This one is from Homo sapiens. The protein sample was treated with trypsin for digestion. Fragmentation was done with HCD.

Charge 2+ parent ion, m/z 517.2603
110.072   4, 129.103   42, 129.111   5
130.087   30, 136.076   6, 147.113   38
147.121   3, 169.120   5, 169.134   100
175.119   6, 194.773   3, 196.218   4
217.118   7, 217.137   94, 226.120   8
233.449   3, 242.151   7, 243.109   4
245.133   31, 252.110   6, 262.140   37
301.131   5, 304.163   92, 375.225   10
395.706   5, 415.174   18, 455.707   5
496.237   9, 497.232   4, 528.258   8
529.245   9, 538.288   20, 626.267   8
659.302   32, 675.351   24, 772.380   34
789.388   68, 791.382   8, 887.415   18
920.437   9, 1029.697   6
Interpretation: LMNHYIN[Deamidated]K
Confidence: 0.99
Theoretical neutral mass: 1032.5063 Da; Neutral mass: 1032.506 Da; Residues the ladder does not order: none
Peak assignments:
110.072   4 = imm(H), 129.103   42 = y1-H2O, 129.111   5 = ?
130.087   30 = y1-NH3, 136.076   6 = imm(Y), 147.113   38 = y1
147.121   3 = ?, 169.120   5 = ?, 169.134   100 = ?
175.119   6 = ?, 194.773   3 = ?, 196.218   4 = ?
217.118   7 = ?, 217.137   94 = a2, 226.120   8 = ?
233.449   3 = ?, 242.151   7 = ?, 243.109   4 = ?
245.133   31 = b2, 252.110   6 = int NH, 262.140   37 = y2
301.131   5 = int HY, 304.163   92 = ?, 375.225   10 = y3
395.706   5 = ?, 415.174   18 = int NHY, 455.707   5 = ?
496.237   9 = b4, 497.232   4 = ?, 528.258   8 = int NHYI
529.245   9 = int HYIN[Deamidated], 538.288   20 = y4, 626.267   8 = ?
659.302   32 = b5, 675.351   24 = y5, 772.380   34 = b6
789.388   68 = y6, 791.382   8 = ?, 887.415   18 = b7
920.437   9 = y7, 1029.697   6 = ?